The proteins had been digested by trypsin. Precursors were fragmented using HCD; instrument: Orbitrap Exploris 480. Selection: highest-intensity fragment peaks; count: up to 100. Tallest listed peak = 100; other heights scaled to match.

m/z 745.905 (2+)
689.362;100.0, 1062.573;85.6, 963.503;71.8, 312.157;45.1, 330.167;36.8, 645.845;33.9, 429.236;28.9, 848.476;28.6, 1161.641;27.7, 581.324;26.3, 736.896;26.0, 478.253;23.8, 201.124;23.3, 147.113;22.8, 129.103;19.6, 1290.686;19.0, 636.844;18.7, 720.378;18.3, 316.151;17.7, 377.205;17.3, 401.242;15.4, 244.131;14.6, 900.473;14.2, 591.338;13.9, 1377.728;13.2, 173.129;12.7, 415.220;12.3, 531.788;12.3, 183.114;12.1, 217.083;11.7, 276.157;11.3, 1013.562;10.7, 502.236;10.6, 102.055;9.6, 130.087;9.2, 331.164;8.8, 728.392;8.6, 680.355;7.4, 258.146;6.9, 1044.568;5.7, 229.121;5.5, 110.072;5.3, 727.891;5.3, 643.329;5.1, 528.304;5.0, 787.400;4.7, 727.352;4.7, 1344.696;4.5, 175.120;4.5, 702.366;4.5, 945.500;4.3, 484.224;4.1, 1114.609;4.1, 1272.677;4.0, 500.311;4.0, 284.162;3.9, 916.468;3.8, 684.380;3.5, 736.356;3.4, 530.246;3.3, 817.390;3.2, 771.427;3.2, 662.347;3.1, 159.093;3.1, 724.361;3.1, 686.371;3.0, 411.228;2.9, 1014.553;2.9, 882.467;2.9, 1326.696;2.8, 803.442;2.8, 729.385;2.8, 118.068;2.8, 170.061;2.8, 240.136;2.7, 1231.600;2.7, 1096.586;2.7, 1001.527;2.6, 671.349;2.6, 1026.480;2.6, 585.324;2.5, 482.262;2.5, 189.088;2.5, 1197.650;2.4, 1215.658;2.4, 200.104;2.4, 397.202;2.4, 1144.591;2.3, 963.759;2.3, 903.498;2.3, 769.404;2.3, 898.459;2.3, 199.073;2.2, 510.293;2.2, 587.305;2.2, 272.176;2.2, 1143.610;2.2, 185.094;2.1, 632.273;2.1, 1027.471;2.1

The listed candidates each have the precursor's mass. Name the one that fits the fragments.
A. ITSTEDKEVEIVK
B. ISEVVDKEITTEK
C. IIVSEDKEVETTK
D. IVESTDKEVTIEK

ISEVVDKEITTEK, choice B. Ion types: b and y; matched: 4 for A, 27 for B, 6 for C and 10 for D.

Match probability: 99%
Ions assigned: y1 at 147.11; y2 at 276.16; y3 at 377.21; y4 at 478.25; y5 at 591.34; y6 at 720.38; y7 at 848.48; y8 at 963.50; y9 at 1062.57; y9 2+ at 531.79; y10 at 1161.64; y10 2+ at 581.32; y11 at 1290.69; y11 2+ at 645.85; y12 at 1377.73; y12 2+ at 689.36; b2 at 201.12; b3 at 330.17; b4 at 429.24; b5 at 528.30; b6 at 643.33; b7 at 771.43; b8 at 900.47; b9 at 1013.56; b10 at 1114.61; b11 at 1215.66; b12 at 1344.70; y1-H2O at 129.10; y1-NH3 at 130.09; y2-H2O at 258.15; y6-H2O at 702.37; y8-H2O at 945.50; y9-H2O at 1044.57; y11-H2O at 1272.68; y11-H2O 2+ at 636.84; y12-H2O 2+ at 680.36; b2-H2O at 183.11; b3-H2O at 312.16; b4-H2O at 411.23; b5-H2O at 510.29; b8-H2O at 882.47; b10-H2O at 1096.59; b11-H2O at 1197.65; b12-H2O at 1326.70; a2 at 173.13; a4 at 401.24; a5 at 500.31; precursor-H2O 2+ at 736.90; int(SE-CO) at 189.09; int(SE-H2O) at 199.07; int(SE) at 217.08; int(EV) at 229.12; int(DK) at 244.13; int(SEV) at 316.15; int(SEVV) at 415.22; immonium E at 102.06